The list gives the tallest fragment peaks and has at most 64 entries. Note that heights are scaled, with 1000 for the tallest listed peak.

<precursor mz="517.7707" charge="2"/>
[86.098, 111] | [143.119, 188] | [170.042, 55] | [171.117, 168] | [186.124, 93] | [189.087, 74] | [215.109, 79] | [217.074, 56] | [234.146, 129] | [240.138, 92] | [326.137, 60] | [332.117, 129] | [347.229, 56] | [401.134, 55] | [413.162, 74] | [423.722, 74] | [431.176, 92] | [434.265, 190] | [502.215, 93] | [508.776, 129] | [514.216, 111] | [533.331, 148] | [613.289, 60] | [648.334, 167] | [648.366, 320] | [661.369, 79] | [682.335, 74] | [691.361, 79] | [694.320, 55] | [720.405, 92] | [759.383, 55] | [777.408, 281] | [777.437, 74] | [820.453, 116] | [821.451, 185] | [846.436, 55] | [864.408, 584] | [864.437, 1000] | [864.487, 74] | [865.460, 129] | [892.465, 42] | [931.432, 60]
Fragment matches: {"86.098": "immonium L/I", "143.119": "a2", "171.117": "b2", "234.146": "y2", "240.138": "b3-18", "347.229": "y3", "423.722": "y8-18^2", "434.265": "y4", "502.215": "b5", "508.776": "parent-18^2", "533.331": "y5", "648.366": "y6", "759.383": "y7-18", "777.408": "y7", "846.436": "y8-18", "864.437": "y8"}
Call: GLSEDVSISK [firm]
Molecular formula: C43H75N11O18; Calculated mass: 1033.5292 Da; Precursor error: -2.2 ppm; From protein: 116 kDa U5 small nuclear ribonucleoprotein component (EFTUD2, Q15029); Measured neutral mass: 1033.527 Da; Residues whose order the peaks leave open: G1-L2, S9-K10

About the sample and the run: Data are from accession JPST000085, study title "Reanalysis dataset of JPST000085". Organism of origin: Homo sapiens. iPSC (585A1) protein digest analysed without prefractionation on a 2-m monolithic silica C18 capillary column, TripleTOF 5600; searched with ProteinPilot, X!Tandem and Comet against UniProt/Swiss-Prot human, 1% FDR. Sample conditions: strain: 585A1 induced pluripotent stem cell line; material: cells. Digestion protease: trypsin. The instrument was TripleTOF 5600.